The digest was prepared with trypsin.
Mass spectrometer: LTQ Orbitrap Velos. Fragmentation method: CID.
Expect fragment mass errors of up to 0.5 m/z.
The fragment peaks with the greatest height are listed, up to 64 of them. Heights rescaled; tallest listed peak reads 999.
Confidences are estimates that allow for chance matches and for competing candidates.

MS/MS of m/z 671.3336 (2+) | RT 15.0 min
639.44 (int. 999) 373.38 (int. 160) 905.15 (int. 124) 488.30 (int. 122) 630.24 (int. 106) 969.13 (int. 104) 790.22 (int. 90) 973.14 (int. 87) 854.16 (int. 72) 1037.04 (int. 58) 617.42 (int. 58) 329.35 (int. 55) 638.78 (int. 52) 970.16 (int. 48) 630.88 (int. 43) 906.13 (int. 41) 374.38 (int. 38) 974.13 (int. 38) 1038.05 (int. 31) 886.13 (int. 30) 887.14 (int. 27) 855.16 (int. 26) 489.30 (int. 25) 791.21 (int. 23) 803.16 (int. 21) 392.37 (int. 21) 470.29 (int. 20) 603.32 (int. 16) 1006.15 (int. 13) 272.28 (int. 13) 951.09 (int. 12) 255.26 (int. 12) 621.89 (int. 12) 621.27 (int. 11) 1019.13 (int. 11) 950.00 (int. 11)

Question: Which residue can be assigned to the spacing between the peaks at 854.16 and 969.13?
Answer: Delta = 114.97; match: aspartate (D) (residue mass 115.03).

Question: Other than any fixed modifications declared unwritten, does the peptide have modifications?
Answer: Yes. What should be reported: an iTRAQ 8-plex tag on the N-terminus and oxidation on M2.

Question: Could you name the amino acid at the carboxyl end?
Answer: Arginine, i.e. R.

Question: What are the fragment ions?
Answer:
m/z 373.38: y(3) +TPR
m/z 488.30: y(4) +D
m/z 803.16: y(7) +SID
m/z 854.16: b(5)
m/z 969.13: b(6) +D
m/z 374.38: y(3) 13C
m/z 489.30: y(4) 13C
m/z 855.16: b(5) 13C
m/z 970.16: b(6) 13C

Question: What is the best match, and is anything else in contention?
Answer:
* [+304.2054]-SM[+15.9949]SIDDTPR | 0.99

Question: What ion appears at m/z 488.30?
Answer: The annotation at m/z 488.30 is y(4), which stands for the last 4 residues (DTPR), charge 1+.

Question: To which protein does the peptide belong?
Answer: Dedicator of cytokinesis 7 (Dock7, A0A8I6ACL2, Rattus norvegicus), residues 180 to 188 (shared; other genes: 1).

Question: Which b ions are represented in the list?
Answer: b5 and b6.